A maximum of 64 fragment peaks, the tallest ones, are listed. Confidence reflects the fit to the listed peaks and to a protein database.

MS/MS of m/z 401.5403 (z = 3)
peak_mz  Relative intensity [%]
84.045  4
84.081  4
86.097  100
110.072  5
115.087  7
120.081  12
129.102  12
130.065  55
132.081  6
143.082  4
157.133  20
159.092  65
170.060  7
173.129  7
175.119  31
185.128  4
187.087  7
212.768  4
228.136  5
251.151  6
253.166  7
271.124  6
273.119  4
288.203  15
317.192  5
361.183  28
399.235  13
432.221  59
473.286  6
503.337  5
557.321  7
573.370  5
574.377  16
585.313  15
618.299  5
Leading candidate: LREWWAARD
Match probability: 99%
Modified residues: none; Precursor error: -0.1 ppm; Cleavages seen: 4 of 8; Measured neutral mass: 1201.599 Da; Order not shown by the fragments: L1-E3, A7-D9
Peaks accounted for: y3 361.183, y4 432.221, y5 618.299, b3 399.235, b4 585.313, y2-17 273.119, b2-17 253.166, a4 557.321, AA-28 internal 115.087, AA internal 143.082, E-18 immonium 84.045, L/I immonium 86.097, W immonium 159.092

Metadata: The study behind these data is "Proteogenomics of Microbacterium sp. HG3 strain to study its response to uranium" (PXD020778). Species: Microbacterium sp. Conditions of this sample: strain: HG3. Protein cleavage by trypsin. Instrument for these spectra: Q Exactive HF.